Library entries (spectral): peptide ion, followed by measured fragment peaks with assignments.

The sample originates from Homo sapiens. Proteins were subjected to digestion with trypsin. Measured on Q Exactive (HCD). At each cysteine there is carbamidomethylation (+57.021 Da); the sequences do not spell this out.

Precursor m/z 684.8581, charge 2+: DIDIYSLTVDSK
(101.072 | 19.1)
(102.056 | 6.0)
(104.054 | 7.1)
(110.073 | 17.3)
(120.082 | 38.8)
(129.104 | 39.8) (y_1-H2O)
(130.066 | 6.0)
(130.088 | 15.4) (y_1-NH3)
(136.077 | 100.0) (imm(Y))
(147.115 | 34.2) (y_1)
(159.094 | 10.9)
(171.115 | 5.8)
(173.130 | 13.8)
(175.122 | 6.7)
(183.115 | 5.2)
(185.167 | 8.3)
(201.126 | 78.0) (a_2)
(203.052 | 7.9)
(215.143 | 5.1) (int(LT))
(226.123 | 5.6)
(229.121 | 31.8) (b_2)
(230.120 | 8.0)
(234.145 | 9.1) (y_2)
(235.112 | 11.5)
(239.099 | 6.3)
(249.166 | 34.6)
(260.201 | 15.0)
(263.106 | 6.0)
(277.158 | 7.3) (int(IY))
(331.240 | 6.4)
(344.148 | 43.7) (b_3)
(349.173 | 10.9) (y_3)
(355.072 | 10.2)
(359.031 | 18.9)
(401.170 | 6.1)
(429.094 | 11.8)
(429.235 | 6.5) (int(LTVD))
(448.248 | 7.2) (y_4)
(549.290 | 11.4) (y_5)
(554.266 | 6.9)
(662.368 | 7.5) (y_6)
(722.333 | 5.8)
(749.415 | 18.5) (y_7)
(750.406 | 6.5)
(754.375 | 5.8)
(772.401 | 5.7)
(795.427 | 7.5)
(821.445 | 9.5)
(853.345 | 5.3)
(912.480 | 29.5) (y_8)
(924.493 | 12.6)
(925.477 | 5.7)
(936.572 | 9.7)
(937.539 | 7.9)
(944.537 | 12.0)
(1023.593 | 5.2)
(1025.561 | 7.2) (y_9)
(1052.549 | 5.8)
(1124.629 | 7.1)
(1125.628 | 7.5)
(1140.586 | 17.0) (y_10)
(1141.562 | 8.1)
(1167.591 | 6.1)
(1196.645 | 6.9)
Estimated probability: 0.99